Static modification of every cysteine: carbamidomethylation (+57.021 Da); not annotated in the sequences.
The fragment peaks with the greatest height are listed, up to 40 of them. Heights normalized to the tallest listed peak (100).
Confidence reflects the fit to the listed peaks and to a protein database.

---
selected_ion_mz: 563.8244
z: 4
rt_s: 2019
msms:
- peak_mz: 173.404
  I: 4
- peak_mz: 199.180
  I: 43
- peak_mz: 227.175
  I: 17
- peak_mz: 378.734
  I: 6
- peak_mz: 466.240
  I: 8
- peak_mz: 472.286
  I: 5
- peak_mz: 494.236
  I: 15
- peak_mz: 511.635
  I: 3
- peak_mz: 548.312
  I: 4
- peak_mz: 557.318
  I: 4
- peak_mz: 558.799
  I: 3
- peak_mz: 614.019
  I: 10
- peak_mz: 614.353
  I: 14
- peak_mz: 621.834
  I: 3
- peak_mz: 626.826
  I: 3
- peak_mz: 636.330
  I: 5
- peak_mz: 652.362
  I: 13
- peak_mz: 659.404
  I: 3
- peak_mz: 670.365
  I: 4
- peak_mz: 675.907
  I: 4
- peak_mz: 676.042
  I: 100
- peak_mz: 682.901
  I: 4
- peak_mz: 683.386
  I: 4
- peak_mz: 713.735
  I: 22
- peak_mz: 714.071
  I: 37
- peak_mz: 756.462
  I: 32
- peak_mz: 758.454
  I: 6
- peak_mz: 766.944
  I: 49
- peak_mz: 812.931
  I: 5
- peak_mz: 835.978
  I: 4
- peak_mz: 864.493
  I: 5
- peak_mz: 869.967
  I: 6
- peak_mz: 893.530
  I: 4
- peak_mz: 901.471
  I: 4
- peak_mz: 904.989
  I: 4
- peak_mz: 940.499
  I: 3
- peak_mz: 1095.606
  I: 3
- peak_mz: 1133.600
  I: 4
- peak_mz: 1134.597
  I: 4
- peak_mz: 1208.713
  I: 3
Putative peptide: LLAN(deam)LGHPAGVITTHPSAVIAAK
How sure: 0.90
Modified residues: deamidation on N4 | Calculated monoisotopic mass: 2251.2689 Da | Error: -0.2 ppm | Backbone bonds with an ion: 10 of 22 | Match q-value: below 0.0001 | Protein's organism: Ferrimicrobium acidiphilum | Precursor neutral mass: 2251.268 Da
Peaks accounted for:
199.18  a2
227.18  b2
378.73  y8^2
511.64  y16^3
548.31  y11^2
557.32  y17^3
614.02  y19^3
614.35  y19^3 M+1
652.36  y20^3
659.40  y7
676.04  y21^3
682.90  y14^2
713.74  y22^3
714.07  y22^3 M+1
756.46  y8
766.94  y16^2

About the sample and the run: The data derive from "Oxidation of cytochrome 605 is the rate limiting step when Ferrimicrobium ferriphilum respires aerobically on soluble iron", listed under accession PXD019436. The specimen is from Ferrimicrobium acidiphilum DSM 19497. Recorded for this sample: strain: DSM 19497; material: cells. Proteins were cut into peptides with trypsin. Fragmentation: HCD; instrument: Orbitrap Fusion.